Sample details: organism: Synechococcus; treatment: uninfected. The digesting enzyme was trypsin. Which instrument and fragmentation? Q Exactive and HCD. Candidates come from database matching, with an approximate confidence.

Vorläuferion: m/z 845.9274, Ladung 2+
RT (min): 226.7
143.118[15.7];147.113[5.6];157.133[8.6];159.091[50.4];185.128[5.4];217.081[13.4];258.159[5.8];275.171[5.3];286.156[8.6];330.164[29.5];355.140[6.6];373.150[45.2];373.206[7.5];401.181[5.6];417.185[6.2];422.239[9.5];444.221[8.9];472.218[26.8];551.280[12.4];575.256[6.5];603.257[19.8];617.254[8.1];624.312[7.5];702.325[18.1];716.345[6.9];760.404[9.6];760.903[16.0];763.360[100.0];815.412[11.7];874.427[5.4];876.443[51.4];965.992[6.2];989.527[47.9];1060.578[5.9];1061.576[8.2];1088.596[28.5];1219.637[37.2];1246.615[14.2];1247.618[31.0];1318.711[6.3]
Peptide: ADWVMVLLPDEFQK
Certainty: very high
Elemental formula: C79H119N17O22S | Precursor error: -2.0 ppm | Intensity explained: 72% | Bonds covered: 10 of 13 | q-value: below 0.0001
Peak labels:
- y1, 147.113
- imm. W, 159.091
- internal WV-CO, 258.159
- y2, 275.171
- internal WV, 286.156
- b3-H2O, 355.140
- b3, 373.150
- internal DWV, 401.181
- y3, 422.239
- a4, 444.221
- b4, 472.218
- y4, 551.280
- b5, 603.257
- internal PDEFQ, 617.254
- b6, 702.325
- y6, 763.360
- b7, 815.412
- y7, 876.443
- y8, 989.527
- y9, 1088.596
- y10, 1219.637
- y11, 1318.711